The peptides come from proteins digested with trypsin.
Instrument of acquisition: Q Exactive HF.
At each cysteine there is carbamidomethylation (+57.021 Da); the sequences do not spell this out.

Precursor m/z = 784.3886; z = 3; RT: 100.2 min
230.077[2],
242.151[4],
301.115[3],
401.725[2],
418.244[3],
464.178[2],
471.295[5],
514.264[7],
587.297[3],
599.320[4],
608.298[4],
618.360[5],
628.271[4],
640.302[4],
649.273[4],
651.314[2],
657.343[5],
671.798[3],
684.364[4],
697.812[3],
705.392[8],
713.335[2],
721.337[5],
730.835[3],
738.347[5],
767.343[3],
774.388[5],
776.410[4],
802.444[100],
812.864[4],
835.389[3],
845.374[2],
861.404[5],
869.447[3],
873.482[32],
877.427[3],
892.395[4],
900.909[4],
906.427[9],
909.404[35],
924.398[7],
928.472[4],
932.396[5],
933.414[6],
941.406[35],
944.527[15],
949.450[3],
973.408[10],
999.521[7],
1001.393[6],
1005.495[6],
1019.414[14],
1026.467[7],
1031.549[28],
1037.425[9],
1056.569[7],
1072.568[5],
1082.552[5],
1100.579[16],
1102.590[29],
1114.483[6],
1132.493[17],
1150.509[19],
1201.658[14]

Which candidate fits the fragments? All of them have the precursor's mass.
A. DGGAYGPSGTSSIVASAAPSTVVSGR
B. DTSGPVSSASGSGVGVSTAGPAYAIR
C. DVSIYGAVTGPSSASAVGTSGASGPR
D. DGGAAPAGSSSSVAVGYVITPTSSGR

DGGAYGPSGTSSIVASAAPSTVVSGR, labeled A. In terms of matched b and y ions, the counts are 15 for A, 0 for B, 0 for C and 2 for D.

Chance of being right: 0.99
Ions assigned: 418.244 y4+ | 618.360 y6+ | 705.392 y7+ | 802.444 y8+ | 401.725 y8++ | 873.482 y9+ | 944.527 y10+ | 1031.549 y11+ | 1102.590 y12+ | 1201.658 y13+ | 230.077 b3+ | 301.115 b4+ | 464.178 b5+ | 1037.425 b12+ | 1150.509 b13+ | 1019.414 b12-H2O+ | 1132.493 b13-H2O+